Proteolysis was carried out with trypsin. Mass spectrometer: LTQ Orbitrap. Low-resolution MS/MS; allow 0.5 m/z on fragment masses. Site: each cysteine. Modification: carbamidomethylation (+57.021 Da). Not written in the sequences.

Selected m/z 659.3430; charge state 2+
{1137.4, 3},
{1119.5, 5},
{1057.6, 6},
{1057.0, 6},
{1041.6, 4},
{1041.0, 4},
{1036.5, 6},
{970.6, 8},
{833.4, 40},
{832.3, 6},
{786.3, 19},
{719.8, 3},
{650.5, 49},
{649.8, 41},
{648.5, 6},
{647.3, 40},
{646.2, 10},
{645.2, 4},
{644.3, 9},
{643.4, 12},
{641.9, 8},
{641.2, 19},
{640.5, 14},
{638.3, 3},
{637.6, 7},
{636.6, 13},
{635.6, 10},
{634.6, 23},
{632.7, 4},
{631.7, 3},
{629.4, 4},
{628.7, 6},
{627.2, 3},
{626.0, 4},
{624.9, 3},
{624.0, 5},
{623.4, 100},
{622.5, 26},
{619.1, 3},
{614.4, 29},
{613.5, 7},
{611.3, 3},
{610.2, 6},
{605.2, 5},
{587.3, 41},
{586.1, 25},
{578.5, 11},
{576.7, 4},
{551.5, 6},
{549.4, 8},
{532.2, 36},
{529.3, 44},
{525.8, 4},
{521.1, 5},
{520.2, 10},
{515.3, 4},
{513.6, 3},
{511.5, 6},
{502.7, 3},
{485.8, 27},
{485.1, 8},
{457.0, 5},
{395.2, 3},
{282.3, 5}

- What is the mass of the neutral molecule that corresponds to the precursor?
  From (m/z − 1.00728) × 2 we get 1316.671 Da.

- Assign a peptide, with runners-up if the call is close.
  * FLSHWDHITR[Label:13C(6)] (firm)

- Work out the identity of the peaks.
  282.3 y2; 395.2 y3; 532.2 y4; 647.3 y5; 833.4 y6; 970.6 y7; 485.8 y7 2+; 1057.6 y8; 529.3 y8 2+; 586.1 y9 2+; 485.1 b4; 786.3 b6; 1036.5 b8; 1137.4 b9; 515.3 y4-NH3; 520.2 y8-H2O 2+; 1119.5 b9-H2O; 650.5 prec-H2O 2+

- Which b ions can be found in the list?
  b4, b6, b8 and b9.

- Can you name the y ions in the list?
  y2, y3, y4, y5, y6, y7, y8 and y9.

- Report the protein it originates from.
  Enoyl-CoA hydratase, mitochondrial (Echs1, Q8BH95), residues 116 to 125 (not unique: other genes encoding it, 1).